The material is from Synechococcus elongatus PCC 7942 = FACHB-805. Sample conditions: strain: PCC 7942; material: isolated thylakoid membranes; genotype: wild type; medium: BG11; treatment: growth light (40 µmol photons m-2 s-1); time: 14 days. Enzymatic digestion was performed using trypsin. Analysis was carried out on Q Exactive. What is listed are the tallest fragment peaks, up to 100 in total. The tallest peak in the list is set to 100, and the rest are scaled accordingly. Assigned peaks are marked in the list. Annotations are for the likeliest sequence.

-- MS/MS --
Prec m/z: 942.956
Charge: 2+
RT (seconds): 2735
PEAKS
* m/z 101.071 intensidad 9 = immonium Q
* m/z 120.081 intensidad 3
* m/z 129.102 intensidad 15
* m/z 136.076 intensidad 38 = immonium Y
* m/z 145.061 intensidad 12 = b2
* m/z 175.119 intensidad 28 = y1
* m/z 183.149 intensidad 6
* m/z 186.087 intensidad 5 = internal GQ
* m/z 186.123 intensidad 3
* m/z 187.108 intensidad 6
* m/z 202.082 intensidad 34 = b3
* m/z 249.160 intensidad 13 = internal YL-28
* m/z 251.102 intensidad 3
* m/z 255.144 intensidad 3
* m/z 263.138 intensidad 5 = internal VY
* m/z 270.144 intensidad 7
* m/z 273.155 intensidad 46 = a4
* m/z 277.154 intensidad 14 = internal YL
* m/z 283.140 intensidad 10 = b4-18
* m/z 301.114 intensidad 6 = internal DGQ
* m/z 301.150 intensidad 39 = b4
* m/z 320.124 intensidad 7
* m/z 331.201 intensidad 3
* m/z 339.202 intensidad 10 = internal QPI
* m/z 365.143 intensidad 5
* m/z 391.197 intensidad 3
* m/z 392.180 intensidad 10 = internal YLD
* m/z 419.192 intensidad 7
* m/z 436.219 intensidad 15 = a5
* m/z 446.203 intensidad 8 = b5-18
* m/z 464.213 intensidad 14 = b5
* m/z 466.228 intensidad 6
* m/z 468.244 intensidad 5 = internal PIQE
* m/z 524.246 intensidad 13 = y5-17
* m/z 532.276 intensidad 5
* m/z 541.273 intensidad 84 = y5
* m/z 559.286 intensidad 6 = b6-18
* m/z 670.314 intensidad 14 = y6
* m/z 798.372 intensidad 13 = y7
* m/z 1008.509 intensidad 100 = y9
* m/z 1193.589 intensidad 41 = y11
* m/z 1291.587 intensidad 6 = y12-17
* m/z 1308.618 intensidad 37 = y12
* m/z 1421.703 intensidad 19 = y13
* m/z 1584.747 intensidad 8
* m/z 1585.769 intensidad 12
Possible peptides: {"SGGVYLDGQPIQEPGPDR": "99%"}
PTMs: none
Monoisotopic mass: 1883.9014 Da
Share of listed intensity explained: 86%
Cleavages seen: 11 of 17
Organism: Synechococcus elongatus
Order taken from the database: S1-G2, G8-Q9, P10-I11, P14-D17